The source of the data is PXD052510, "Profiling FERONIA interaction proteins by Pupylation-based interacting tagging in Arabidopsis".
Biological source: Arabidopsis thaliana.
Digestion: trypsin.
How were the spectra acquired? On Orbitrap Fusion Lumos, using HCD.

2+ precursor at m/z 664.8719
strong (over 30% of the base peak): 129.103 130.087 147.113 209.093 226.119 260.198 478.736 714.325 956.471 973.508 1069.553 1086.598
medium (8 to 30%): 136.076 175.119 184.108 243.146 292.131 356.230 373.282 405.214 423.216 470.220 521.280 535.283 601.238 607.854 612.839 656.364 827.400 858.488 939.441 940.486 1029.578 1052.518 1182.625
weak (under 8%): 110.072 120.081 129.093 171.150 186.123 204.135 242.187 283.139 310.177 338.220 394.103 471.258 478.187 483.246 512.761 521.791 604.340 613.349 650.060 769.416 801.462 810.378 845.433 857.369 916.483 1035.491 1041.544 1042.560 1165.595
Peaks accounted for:
ion	m/z
y_1	147.113
y_2	260.198
y_3	373.282
y_6	858.488
y_7	973.508
y_8	1086.598
y_9^2	607.854
b_2	243.146
b_3	356.230
b_4	471.258
b_7	956.471
b_7^2	478.736
b_8	1069.553
b_8^2	535.283
b_9	1182.625
y_1-18	129.103
y_1-17	130.087
y_2-18	242.187
b_2-17	226.119
b_3-18	338.220
b_7-17	939.441
b_7-17^2	470.220
b_8-17	1052.518
b_9-17	1165.595
p-17^2	656.364
int YQ	292.131
int YQI	405.214
int DH(cam)YQ	601.238
H immonium	110.072
Y immonium	136.076
Top candidate: NKLDH(cam)YQILK
ID confidence: 0.70
Runners-up: none of these (confidence 0.30)
Observed mass: 1327.729 Da